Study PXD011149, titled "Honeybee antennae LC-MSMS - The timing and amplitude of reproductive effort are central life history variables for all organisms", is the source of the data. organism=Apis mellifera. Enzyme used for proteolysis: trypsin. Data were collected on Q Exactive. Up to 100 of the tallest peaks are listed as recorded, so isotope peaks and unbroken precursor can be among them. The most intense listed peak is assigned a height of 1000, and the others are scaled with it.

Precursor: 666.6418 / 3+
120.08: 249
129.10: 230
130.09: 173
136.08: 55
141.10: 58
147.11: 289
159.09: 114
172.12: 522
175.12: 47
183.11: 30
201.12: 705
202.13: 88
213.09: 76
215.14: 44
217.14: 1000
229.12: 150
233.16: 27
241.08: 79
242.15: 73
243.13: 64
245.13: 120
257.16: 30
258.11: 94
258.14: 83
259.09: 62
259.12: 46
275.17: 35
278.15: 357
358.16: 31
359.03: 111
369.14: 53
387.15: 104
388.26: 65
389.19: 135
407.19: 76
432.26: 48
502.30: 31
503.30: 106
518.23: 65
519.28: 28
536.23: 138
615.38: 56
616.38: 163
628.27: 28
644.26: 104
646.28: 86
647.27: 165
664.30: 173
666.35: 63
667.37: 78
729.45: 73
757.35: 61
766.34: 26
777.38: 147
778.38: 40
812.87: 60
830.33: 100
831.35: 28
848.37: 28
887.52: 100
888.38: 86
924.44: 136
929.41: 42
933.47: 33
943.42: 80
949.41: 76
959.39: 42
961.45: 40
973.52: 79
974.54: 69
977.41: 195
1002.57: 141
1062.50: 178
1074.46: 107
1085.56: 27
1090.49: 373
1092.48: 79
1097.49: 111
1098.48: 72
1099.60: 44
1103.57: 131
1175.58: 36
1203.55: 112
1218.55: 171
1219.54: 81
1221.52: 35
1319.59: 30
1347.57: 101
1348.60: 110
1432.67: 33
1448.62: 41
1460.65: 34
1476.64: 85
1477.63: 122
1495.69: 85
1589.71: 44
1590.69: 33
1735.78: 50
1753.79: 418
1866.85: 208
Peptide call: MLEENRDWFIQEEMK (confidence 99%)
Modified residues: none | Elemental formula: C87H132N22O28S2 | Calculated monoisotopic mass: 1996.9023 Da | Precursor error: +0.6 ppm | Backbone bonds with an ion: 12 of 14 | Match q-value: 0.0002 | From protein: Uncharacterized protein LOC413056 (LOC413056, A0A7M7MY60) | Position in protein: 673-687
Assignments: 120.08 is immonium F | 129.10 is y1-H2O | 130.09 is y1-NH3 | 147.11 is y1 | 159.09 is immonium W | 215.14 is LE-CO internal | 217.14 is a2 | 241.08 is EE-H2O internal | 242.15 is IQ internal | 243.13 is LE internal | 245.13 is b2 | 258.11 is QE internal | 259.09 is EE internal | 278.15 is y2 | 369.14 is QEE-H2O internal | 387.15 is QEE internal | 389.19 is y3-H2O | 407.19 is y3 | 518.23 is y4-H2O | 536.23 is y4 | 646.28 is y5-H2O | 647.27 is y5-NH3 | 664.30 is y5 | 777.38 is y6 | 812.87 is y12++ | 888.38 is b7 | 924.44 is y7 | 1074.46 is b8 | 1221.52 is b9 | 1495.69 is y11 | 1735.78 is y13-H2O | 1753.79 is y13 | 1866.85 is y14
Likely interfering peptide: DIEDLELNLQK, charge 2, m/z 665.35; its peaks: 229.12 is b2 | 275.17 is y2 | 358.16 is b3 | 388.26 is y3 | 502.30 is y4 | 615.38 is y5